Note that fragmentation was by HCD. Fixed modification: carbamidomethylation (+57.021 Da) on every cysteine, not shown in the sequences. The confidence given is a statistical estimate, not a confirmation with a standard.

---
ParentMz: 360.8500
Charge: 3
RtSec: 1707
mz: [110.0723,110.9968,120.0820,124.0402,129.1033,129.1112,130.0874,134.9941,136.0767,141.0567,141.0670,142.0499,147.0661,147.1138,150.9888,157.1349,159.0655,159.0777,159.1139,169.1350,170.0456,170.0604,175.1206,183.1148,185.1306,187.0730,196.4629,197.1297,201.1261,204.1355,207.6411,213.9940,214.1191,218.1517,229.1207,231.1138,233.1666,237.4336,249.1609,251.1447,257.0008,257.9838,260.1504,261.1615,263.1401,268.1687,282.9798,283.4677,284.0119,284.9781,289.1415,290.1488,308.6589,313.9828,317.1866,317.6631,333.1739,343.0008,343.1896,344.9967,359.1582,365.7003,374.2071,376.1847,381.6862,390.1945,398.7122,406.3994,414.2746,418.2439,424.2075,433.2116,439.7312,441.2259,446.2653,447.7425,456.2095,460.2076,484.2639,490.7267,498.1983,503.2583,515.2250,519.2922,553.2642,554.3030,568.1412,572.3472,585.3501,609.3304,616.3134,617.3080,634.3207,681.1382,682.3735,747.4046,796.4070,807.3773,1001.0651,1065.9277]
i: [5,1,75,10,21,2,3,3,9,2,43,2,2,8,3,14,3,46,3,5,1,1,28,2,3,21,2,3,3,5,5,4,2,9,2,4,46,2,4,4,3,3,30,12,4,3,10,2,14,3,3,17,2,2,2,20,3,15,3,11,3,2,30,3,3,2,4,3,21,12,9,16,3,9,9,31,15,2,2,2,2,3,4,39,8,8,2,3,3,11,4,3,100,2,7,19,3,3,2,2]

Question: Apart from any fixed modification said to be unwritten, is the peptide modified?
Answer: No modification to report.

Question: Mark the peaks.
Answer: y1 175.1206, y2 290.1488, y3 418.2439, y4 519.2922, y4++ 260.1504, y5 634.3207, y5++ 317.6631, y6 747.4046, y6++ 374.2071, y7++ 447.7425, b2 187.0730, y4-H2O++ 251.1447, y5-H2O 616.3134, y5-H2O++ 308.6589, y8-H2O++ 503.2583, a2 159.0777, int. LD-CO 201.1261, int. LD 229.1207, int. FL-CO 233.1666, int. FL 261.1615, int. DTKD 460.2076, immonium F 120.0820

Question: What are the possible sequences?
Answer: GEFLDTKDR
Assignment confidence: probable, 90%
Competing matches: nothing close

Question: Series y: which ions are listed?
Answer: y1, y2, y3, y4, y5, y6 and y7.

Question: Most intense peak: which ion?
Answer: At m/z 634.3207 the ion is y5, which denotes the last 5 residues (DTKDR), charge 1+.

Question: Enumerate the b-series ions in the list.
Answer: b2.

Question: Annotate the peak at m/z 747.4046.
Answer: The signal at m/z 747.4046 is annotated y6: the last 6 residues (LDTKDR), charge 1+.